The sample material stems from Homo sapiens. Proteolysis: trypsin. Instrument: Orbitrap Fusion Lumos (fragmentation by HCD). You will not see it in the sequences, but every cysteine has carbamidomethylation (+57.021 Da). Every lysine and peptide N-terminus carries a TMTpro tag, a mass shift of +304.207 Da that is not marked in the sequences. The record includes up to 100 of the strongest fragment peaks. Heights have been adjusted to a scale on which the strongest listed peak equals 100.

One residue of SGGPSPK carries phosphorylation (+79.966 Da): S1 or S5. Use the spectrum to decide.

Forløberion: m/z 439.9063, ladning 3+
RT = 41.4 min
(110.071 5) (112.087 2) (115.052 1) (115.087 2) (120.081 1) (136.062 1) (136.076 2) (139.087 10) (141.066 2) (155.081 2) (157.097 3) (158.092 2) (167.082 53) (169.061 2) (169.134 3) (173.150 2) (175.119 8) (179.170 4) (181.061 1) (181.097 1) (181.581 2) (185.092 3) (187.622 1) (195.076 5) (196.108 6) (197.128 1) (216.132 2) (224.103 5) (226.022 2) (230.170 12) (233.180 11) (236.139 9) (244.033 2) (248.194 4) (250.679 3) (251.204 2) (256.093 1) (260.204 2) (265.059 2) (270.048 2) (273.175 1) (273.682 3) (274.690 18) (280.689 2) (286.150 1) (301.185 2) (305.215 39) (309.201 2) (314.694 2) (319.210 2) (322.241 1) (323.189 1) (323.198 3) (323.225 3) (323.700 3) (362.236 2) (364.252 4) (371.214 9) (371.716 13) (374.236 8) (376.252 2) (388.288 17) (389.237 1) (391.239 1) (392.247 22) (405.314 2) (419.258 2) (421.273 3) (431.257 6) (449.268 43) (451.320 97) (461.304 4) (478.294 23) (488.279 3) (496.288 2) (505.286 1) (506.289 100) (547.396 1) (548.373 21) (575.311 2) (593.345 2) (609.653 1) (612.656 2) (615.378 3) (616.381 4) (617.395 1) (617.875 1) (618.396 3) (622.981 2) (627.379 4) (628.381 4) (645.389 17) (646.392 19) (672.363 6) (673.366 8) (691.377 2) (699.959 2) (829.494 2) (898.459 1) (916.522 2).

Agreement with b1 at 392.247, b2 at 449.268 and b3 at 506.289 is found for S5 but not for S1. The modification is located at S5, i.e. SGGPS[Phospho]PK.

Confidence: confident, 99%
Peak identities: b3 506.289 | y1 451.320 | b2 449.268 | intact tag 305.215 | a3 478.294 | b1 392.247 | y2 548.373 | y2++ 274.690 | b5-H3PO4 672.363 | b2-H2O 431.257 | a1 364.252 | b3-H2O 488.279 | a2 421.273 | internal PS[Phospho] 265.059 | internal GP 155.081 | y3-H3PO4++ 309.201 | y3-H3PO4 617.395